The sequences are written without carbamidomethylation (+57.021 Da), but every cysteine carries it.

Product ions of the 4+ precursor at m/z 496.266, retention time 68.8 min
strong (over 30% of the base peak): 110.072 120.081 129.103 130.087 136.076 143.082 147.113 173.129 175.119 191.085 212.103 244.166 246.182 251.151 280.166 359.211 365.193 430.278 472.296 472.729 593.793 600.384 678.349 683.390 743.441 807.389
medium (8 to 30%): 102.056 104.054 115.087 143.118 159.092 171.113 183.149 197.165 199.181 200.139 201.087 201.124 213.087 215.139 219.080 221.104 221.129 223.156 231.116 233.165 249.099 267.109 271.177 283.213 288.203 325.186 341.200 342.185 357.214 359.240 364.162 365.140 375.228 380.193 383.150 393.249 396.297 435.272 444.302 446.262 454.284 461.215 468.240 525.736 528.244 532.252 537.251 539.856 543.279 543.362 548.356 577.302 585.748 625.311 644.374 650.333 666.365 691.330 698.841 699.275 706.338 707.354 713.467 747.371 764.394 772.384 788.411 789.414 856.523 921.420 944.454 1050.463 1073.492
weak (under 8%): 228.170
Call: KMVLPNLLEHETMAEVK (very high, 99%)
PTMs: none | Chemical formula: C87H148N22O26S2 | Calculated mass: 1981.0377 Da | Bonds covered: 14 of 16 | Protein: Secreted frizzled-related protein 1 (SFRP1, Q8N474) | Protein's organism: Homo sapiens | Measured neutral mass: 1981.035 Da
Annotation: y1+ 147.11 | y2+ 246.18 | y3+ 375.23 | y4+ 446.26 | y5+ 577.30 | y6+ 678.35 | y7+ 807.39 | y8+ 944.45 | y8++ 472.73 | y9+ 1073.49 | y9++ 537.25 | y10++ 593.79 | y11++ 650.33 | y12++ 707.35 | b3+ 359.21 | b4+ 472.30 | b6+ 683.39 | y1-H2O+ 129.10 | y1-NH3+ 130.09 | y2-H2O+ 228.17 | y3-H2O+ 357.21 | y9-H2O++ 528.24 | y12-NH3++ 698.84 | y13-NH3++ 747.37 | b3-H2O+ 341.20 | b3-NH3+ 342.19 | b4-H2O+ 454.28 | b6-NH3+ 666.37 | a4+ 444.30 | int. LPN 325.19 | int. LEH 380.19 | immonium E 102.06 | immonium M 104.05 | immonium H 110.07

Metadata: Sample origin: Homo sapiens. Sample conditions: material: kidney tissue; method: LC-MS/MS, Q Exactive HF. Enzymatic digestion was performed using trypsin. These are HCD spectra.